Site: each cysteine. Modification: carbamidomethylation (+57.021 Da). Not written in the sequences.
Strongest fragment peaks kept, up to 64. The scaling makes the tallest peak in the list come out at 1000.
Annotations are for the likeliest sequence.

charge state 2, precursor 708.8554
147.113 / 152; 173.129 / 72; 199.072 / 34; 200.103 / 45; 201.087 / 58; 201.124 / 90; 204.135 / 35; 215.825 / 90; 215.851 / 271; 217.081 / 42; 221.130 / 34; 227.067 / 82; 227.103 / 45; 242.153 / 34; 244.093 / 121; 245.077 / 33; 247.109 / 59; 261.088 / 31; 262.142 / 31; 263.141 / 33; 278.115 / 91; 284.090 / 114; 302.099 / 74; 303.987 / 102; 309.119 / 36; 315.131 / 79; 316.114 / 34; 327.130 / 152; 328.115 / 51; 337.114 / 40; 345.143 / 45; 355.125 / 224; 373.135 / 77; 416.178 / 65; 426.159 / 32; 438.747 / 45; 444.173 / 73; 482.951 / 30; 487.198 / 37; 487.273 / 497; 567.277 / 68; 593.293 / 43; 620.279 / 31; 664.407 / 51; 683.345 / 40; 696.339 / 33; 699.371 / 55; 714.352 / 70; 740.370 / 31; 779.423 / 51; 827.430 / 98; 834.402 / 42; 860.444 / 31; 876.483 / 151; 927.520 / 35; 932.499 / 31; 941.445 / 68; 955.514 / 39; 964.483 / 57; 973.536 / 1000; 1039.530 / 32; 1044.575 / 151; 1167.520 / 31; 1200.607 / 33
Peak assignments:
* 147.113 = y1
* 664.407 = y6
* 876.483 = y8
* 438.747 = y8²⁺
* 973.536 = y9
* 487.273 = y9²⁺
* 1044.575 = y10
* 245.077 = b2
* 302.099 = b3
* 373.135 = b4
* 444.173 = b5
* 227.067 = b2-H2O
* 284.090 = b3-H2O
* 355.125 = b4-H2O
* 426.159 = b5-H2O
* 217.081 = a2
* 345.143 = a4
* 416.178 = a5
* 200.103 = internal GAA
* 244.093 = internal DGA
* 315.131 = internal DGAA
* 567.277 = internal PPDASV
Putative peptide: EDGAAPPDASVFIK, probability 99%
Molecular formula: C63H97N15O22
Calculated monoisotopic mass: 1415.6933 Da
Precursor mass error: +2.1 ppm
Bonds covered: 7 of 13
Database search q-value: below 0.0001
Source protein: Tetratricopeptide repeat domain 33 (TTC33, A0ABI0P5Q1)
Position in protein: 247-260
Measured neutral mass: 1415.696 Da
Order not shown by the fragments: E1-D2, P7-D8, A9-I13

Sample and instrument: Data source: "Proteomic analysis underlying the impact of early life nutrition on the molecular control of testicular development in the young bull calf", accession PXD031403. Origin (species): Bos taurus. The sample: material: testes parenchyma. Peptides were produced with trypsin as the protease. MS2 spectra: HCD, acquired on Q Exactive.